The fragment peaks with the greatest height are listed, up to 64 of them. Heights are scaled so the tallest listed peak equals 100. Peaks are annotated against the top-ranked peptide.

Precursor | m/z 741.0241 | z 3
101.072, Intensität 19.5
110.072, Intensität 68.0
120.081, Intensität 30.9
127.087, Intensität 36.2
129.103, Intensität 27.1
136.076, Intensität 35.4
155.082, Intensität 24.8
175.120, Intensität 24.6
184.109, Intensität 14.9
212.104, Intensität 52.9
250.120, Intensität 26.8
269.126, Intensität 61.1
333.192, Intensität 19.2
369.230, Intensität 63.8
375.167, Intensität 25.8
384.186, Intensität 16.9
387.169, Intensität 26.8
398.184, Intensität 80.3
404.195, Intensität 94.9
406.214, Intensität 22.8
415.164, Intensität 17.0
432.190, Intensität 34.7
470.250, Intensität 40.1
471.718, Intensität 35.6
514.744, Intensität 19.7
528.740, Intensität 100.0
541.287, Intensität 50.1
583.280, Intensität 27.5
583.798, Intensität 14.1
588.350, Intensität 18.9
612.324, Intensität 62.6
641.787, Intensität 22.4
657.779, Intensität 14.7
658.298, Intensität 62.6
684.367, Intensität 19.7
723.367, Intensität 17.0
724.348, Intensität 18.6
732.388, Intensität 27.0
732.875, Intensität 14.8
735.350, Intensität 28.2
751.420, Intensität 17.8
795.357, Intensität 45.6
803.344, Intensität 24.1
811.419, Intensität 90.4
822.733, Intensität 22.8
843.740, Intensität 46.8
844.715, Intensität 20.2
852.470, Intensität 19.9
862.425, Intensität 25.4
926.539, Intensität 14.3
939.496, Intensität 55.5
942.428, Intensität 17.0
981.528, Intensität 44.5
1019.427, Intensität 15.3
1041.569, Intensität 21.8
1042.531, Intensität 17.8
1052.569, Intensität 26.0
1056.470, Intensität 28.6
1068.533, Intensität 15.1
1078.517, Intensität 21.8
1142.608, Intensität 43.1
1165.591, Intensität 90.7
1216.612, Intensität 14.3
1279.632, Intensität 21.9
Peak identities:
  175.120 y1
  588.350 y5
  751.420 y6
  939.496 y8
  470.250 y8++
  1068.533 y9
  1165.591 y10
  1279.632 y11
  658.298 b6
  795.357 b7
  398.184 b7++
  942.428 b8
  471.718 b8++
  1056.470 b9
  528.740 b9++
  641.787 b11++
  735.350 prec-NH3+++
  101.072 imm(Q)
  110.072 imm(H)
  120.081 imm(F)
  136.076 imm(Y)
First choice: RPDGTMHFNPESTYTLQAR, confident
Chemical formula: C95H145N29O31S
Precursor mass error: +5.5 ppm
Explained intensity: 39%
Bond coverage: 9 of 18
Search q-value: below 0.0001
Species: Nitratidesulfovibrio vulgaris
Measured neutral mass: 2220.050 Da
Order taken from the database: R1-M6, S12-T13, T15-A18
Likely co-fragmented peptide: GPNYPNYAM(+15.99)NVGHQGEYAGIAQAAHSAR, 4+, precursor 740.85. Ions: b2 155.082, b3 269.126, y3 333.192, b4 432.190, y5 541.287, y6 612.324, y8 811.419, y10 981.528, y11 1052.569

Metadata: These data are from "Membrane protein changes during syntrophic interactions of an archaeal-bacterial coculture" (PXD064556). Species in the dataset: Nitratidesulfovibrio vulgaris str. Hildenborough and Methanococcus maripaludis S2. The sample: material: whole cells; medium: CCMA medium, anaerobic, 37 °C; time: stationary phase. Protease for the digest: trypsin. Measured on Orbitrap Exploris 480 (HCD).